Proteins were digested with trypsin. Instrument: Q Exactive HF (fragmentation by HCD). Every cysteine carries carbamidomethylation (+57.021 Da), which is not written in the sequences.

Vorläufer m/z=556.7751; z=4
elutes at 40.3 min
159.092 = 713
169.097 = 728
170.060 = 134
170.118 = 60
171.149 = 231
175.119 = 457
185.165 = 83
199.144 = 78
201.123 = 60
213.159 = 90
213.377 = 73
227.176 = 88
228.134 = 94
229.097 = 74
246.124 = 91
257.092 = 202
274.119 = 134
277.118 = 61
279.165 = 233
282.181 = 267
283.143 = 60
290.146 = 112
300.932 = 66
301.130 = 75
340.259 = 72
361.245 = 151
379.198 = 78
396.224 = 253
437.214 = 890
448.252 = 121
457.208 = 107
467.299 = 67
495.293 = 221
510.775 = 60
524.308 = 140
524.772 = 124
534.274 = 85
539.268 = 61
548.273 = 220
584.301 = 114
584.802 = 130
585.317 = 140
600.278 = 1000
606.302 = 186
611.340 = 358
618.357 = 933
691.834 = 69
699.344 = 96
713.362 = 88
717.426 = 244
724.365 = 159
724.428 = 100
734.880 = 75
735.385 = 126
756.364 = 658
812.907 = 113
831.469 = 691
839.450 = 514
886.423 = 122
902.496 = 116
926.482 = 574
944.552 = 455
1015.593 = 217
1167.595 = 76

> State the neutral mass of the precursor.
2223.071 Da, calculated as (m/z − 1.00728) × 4.

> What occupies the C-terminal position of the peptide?
Arginine [R].

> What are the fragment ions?
- immonium W, 159.092
- y1, 175.119
- y2, 290.146
- y3, 437.214
- b9++, 524.772
- b5, 585.317
- y4, 600.278
- b10++, 606.302
- b11++, 699.344
- y5, 713.362
- b12++, 756.364
- b13++, 812.907

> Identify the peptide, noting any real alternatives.
AM[Oxidation]RPLPTQHYWNIYFDR, very strong

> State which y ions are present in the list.
y1, y2, y3, y4 and y5.